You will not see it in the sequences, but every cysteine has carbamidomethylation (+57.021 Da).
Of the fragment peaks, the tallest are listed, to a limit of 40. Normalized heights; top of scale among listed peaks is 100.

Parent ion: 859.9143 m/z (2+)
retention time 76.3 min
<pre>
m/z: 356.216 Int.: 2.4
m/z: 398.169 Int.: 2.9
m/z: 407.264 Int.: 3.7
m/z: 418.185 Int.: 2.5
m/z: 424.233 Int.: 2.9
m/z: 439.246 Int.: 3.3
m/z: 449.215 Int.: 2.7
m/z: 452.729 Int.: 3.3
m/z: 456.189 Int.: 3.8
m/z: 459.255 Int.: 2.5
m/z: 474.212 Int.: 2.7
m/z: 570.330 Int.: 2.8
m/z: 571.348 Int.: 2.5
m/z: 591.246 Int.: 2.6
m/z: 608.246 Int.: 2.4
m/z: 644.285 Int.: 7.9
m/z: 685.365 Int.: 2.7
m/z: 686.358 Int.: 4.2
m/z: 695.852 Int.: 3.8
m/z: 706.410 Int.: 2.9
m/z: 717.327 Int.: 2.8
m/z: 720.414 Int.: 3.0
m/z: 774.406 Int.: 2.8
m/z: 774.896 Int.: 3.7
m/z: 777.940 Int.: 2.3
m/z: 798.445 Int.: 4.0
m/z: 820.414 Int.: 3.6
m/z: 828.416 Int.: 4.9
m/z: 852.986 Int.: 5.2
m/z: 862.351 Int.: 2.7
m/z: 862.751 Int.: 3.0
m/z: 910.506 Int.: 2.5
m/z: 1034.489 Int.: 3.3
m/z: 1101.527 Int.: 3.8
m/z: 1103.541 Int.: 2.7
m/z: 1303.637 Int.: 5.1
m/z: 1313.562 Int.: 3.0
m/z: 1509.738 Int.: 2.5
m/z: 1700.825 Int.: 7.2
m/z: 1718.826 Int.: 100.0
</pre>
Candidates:
- GDKDLDNYIDYFKL, probability 0.90
Mods: none
Monoisotopic mass: 1717.8199 Da
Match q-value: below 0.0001
From protein: Tryptophan synthase beta chain (trpB, A0A1M5JDA4)
Protein's organism: Flavobacterium johnsoniae
Observed mass: 1717.814 Da
Peak assignments:
- b(4)-18, 398.169
- y(3), 407.264
- y(4), 570.330
- b(6), 644.285
- y(5), 685.365
- y(6), 798.445
- b(9), 1034.489
- y(10), 1303.637
- p, 1718.826

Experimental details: Taxonomy: Flavobacterium johnsoniae. Sample conditions: medium: CYE medium. Proteins were proteolysed with trypsin. Run on timsTOF Pro.